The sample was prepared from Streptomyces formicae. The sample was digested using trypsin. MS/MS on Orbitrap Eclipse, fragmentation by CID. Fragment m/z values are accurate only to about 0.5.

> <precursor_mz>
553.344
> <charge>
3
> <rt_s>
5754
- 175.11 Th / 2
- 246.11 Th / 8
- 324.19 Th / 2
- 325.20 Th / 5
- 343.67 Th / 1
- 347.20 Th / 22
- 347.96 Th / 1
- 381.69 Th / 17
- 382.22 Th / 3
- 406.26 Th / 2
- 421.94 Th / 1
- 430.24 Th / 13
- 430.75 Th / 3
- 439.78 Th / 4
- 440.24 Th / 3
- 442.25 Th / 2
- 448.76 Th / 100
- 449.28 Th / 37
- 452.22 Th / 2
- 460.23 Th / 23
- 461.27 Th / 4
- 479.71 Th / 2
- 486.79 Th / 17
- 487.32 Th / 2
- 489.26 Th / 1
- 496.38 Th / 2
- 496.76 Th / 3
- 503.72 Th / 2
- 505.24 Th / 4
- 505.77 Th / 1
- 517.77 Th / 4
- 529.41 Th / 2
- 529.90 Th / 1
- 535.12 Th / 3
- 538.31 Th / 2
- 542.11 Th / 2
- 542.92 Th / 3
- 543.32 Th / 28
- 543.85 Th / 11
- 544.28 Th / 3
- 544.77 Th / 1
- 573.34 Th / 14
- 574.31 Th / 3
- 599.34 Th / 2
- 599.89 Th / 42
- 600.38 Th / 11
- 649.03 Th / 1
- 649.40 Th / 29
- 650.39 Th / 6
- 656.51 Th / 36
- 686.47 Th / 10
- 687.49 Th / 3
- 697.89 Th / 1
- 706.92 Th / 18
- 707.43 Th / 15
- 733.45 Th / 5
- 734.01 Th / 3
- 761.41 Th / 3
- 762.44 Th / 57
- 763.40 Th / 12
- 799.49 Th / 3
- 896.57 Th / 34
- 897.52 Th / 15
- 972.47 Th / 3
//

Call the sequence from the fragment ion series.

The neutral mass of the precursor (m/z 553.344, 3+) is 1657.010 Da.

With water plus a proton (19.018) as the starting point, the y ladder from the C-terminus reads:
y1 175.11: +156.09 = R
y2 246.11: +71.00 = A
y3 347.20: +101.09 = T
y4 460.23: +113.03 = L/I
y5 573.34: +113.11 = L/I
y6 686.47: +113.13 = L/I
y7 799.49: +113.02 = L/I
y8 896.57: +97.08 = P
MH+ exceeds the last y ion by 761.45, corresponding to unidentified residues

b ions: N-terminus first, starting mass one proton (1.007):
b1 406.26: +405.25 = T with the terminal +304.21
b3 649.40: +243.14 = perhaps D + Q, or E + N, or G + W, or R + S (order unknown)
b4 762.44: +113.04 = L/I
b6 972.47: +210.03 = perhaps L/I + P (order unknown)

Reading, N- to C-terminus: [+304.2071]-T[gap 243.14]LPLLLLTAR (unresolved stretches are given as masses). I and L are not distinguished.

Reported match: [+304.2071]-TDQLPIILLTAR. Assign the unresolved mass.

243.14 Da is DQ, whose residues add up to 243.086.
Whole peptide: calculated 1657.010 Da, measured 1657.010.

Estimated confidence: very high, 99%
Explained peaks:
* 175.11 = y1
* 246.11 = y2
* 347.20 = y3
* 381.69 = b4(2+)
* 406.26 = b1
* 430.24 = b5(2+)
* 439.78 = y8-18(2+)
* 448.76 = y8(2+)
* 460.23 = y4
* 461.27 = y4 13C
* 486.79 = b6(2+)
* 496.38 = y9-18(2+)
* 505.24 = y9(2+)
* 543.32 = b7(2+)
* 573.34 = y5
* 574.31 = y5 13C
* 599.89 = b8(2+)
* 649.40 = b3
* 650.39 = b3 13C
* 656.51 = b9(2+)
* 686.47 = y6
* 687.49 = y6 13C
* 706.92 = b10(2+)
* 733.45 = b11-18(2+)
* 762.44 = b4
* 763.40 = b4 13C
* 799.49 = y7
* 896.57 = y8
* 897.52 = y8 13C
* 972.47 = b6